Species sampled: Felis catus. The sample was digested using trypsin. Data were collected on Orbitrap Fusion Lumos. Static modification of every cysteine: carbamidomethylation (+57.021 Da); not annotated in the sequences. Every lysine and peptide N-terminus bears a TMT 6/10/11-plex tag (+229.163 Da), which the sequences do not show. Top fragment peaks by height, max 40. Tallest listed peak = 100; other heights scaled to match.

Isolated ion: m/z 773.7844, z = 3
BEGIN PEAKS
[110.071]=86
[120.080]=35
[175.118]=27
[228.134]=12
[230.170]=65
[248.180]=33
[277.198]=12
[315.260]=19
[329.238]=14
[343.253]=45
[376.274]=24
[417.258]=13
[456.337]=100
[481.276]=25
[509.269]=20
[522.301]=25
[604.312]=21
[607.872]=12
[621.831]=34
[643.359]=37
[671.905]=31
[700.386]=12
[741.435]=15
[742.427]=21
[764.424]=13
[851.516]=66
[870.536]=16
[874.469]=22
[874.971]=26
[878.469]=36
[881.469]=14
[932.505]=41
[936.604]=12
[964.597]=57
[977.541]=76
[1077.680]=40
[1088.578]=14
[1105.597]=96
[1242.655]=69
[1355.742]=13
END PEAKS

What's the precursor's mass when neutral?
2318.331 Da, i.e. (m/z − 1.00728) × 3.

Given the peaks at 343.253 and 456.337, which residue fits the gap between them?
Taking the difference yields 113.084, in agreement with leucine or isoleucine (L/I), residue mass 113.084.

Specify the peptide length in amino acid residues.
19 residues.

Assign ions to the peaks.
b_2+ at 456.337; y_9+ at 1105.597; H immonium at 110.071; y_8+ at 977.541; y_10+ at 1242.655; b_7+ at 851.516; whole tag at 230.170; b_8+ at 964.597; b_1+ at 343.253; y_17++ at 932.505; b_9+ at 1077.680; y_7+ at 878.469; y_10++ at 621.831; b_11++ at 671.905; y_1+ at 175.118; y_16-H2O++ at 874.971; y_4+ at 522.301; int. PPGSGI at 509.269; a_1+ at 315.260; y_9-NH3+ at 1088.578; y_6+ at 764.424; y_11+ at 1355.742; int. QV at 228.134; b_10++ at 607.872; a_8+ at 936.604

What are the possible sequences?
* IIPPGSGIIHQVNLEYLAR (99%)

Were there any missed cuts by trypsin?
None present.

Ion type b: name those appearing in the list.
b1, b2, b7, b8, b9, b10 and b11.

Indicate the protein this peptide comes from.
Iron-responsive element-binding protein 1 (ACO1, A0ABI7X6T6), residues 169 to 187.